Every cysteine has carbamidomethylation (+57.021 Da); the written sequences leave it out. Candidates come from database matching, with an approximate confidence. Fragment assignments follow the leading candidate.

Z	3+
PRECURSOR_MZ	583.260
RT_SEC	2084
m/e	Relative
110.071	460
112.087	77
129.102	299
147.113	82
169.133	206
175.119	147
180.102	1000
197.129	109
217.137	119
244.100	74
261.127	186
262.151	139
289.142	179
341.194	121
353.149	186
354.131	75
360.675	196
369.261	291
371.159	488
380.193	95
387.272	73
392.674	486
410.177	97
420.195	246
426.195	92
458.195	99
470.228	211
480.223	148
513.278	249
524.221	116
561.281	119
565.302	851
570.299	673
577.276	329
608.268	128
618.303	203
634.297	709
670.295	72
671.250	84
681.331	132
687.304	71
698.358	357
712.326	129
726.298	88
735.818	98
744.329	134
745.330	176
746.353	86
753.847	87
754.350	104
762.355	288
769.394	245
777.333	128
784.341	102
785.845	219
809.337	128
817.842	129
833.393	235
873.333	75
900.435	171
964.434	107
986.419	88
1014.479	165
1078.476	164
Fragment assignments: {"y1 +R": 175.119, "y2 +S": 262.151, "y4 +AM(+15.99)": 480.223, "y5 +P": 577.276, "y5(2+)": 289.142, "y6 +G": 634.297, "y7 +Q": 762.355, "y8 +A": 833.393, "y9 +M": 964.434, "y10 +N": 1078.476, "y11(2+) +H": 608.268, "y13(2+) +GT": 687.304, "y14(2+) +N": 744.329, "y15(2+) +M(+15.99)": 817.842, "b2 +IM(+15.99)": 261.127, "b6": 670.295, "b7 +N": 784.341, "b7(2+)": 392.674, "b8(2+) +M": 458.195, "b9 +A": 986.419, "y5-CH4SO": 513.278, "y6-CH4SO": 570.299, "y7-CH4SO": 698.358, "y7-NH3": 745.330, "y8-CH4SO": 769.394, "y9-CH4SO": 900.435, "y10-CH4SO": 1014.479, "y14-CH4SO(2+)": 712.326, "y14-NH3(2+)": 735.818, "y15-CH4SO(2+)": 785.845, "y15-NH3(2+)": 809.337, "b2-CH4SO": 197.129, "int(NGTH)": 410.177, "H immonium": 110.071, "R-NH3 immonium": 112.087}
Putative peptide: IM(+15.99)NGTHNMAQGPAM(+15.99)SR (almost certain, 99%)
Modified residues: oxidation on M2 and oxidation on M14; Chemical formula: C68H114N24O24S3; Theoretical neutral mass: 1746.7600 Da; Matched intensity: 55%; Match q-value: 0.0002

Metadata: Digestion enzyme: trypsin. For these measurements the instrument was Orbitrap Exploris 480 and fragmentation was done by HCD.